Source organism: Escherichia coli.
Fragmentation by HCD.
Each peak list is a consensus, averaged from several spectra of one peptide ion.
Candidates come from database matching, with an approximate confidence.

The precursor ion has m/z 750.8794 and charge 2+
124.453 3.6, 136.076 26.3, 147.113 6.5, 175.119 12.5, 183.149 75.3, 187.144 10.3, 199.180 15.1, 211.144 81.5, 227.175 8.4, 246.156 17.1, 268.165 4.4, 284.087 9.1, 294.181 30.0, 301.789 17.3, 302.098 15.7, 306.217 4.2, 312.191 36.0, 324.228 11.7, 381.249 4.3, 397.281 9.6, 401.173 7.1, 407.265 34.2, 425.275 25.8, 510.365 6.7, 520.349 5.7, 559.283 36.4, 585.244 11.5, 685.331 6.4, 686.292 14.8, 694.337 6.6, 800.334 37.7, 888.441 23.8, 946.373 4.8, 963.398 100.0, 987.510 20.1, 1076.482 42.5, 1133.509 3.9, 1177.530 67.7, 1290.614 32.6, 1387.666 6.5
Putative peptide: LPLTIYNTSC[Carbamidomethyl]YR, 99%
Backbone bonds with an ion: 9 of 11
What each peak is: immonium Y (136.076), y1 (175.119), a2 (183.149), b2 (211.144), int PLT-H2O (294.181), b3-H2O (306.217), int PLT (312.191), b3 (324.228), a4 (397.281), b4-H2O (407.265), b4 (425.275), b5-H2O (520.349), y4 (585.244), y11-H2O(2+) (685.331), y5 (686.292), y11(2+) (694.337), y6 (800.334), y7-NH3 (946.373), y7 (963.398), y8 (1076.482), y9 (1177.530), y10 (1290.614), y11 (1387.666)